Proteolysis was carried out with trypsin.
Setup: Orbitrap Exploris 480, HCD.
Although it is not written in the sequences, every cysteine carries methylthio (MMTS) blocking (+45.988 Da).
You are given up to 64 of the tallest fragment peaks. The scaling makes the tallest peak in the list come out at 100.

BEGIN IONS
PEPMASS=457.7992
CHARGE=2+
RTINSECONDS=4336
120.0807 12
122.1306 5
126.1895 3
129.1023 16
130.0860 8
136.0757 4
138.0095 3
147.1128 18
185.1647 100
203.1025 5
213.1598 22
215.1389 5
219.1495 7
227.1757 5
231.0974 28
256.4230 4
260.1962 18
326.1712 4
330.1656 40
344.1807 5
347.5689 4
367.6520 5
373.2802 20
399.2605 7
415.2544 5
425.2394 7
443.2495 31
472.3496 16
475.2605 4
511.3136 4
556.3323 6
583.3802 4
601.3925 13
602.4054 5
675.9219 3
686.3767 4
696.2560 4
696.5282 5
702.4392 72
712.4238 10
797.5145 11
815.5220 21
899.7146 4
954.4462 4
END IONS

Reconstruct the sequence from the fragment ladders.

Precursor neutral mass is 913.584 Da (m/z 457.7992, charge state 2+).

From the C-terminus, the y series, with water plus one proton (19.018) as its origin:
y1 147.1128: +128.0950 = K
y2 260.1962: +113.0834 = L/I
y3 373.2802: +113.0840 = L/I
y4 472.3496: +99.0694 = V
y5 601.3925: +129.0429 = E
y6 702.4392: +101.0467 = T
y7 815.5220: +113.0828 = L/I
Going from the last y ion to the whole peptide (MH+): 99.07 = V

In the b series, reading runs from the N-terminus and begins at a proton (1.007):
b2 213.1598: +212.1525 = perhaps L/I + V (order unknown)
b4 443.2495: +230.0897 = perhaps E + T, or M + V (order unknown)

The spectrum matches VLTEVLLK, whose calculated mass is 913.585 Da. The masses do not tell L from I, so that choice is not read from the ladders.

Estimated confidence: firm, 99%
Assigned peaks: a2 185.1647; y6 702.4392; TEV internal 330.1656; b4 443.2495; TE internal 231.0974; b2 213.1598; y7 815.5220; y3 373.2802; y2 260.1962; y1 147.1128; y1-H2O 129.1023; y4 472.3496; y5 601.3925; y7-H2O 797.5145; y1-NH3 130.0860; y7-H2O 2+ 399.2605; b4-H2O 425.2394; LL internal 227.1757; LTE internal 344.1807; a4 415.2544; LT internal 215.1389; TE-CO internal 203.1025; y5-H2O 583.3802; LTE-H2O internal 326.1712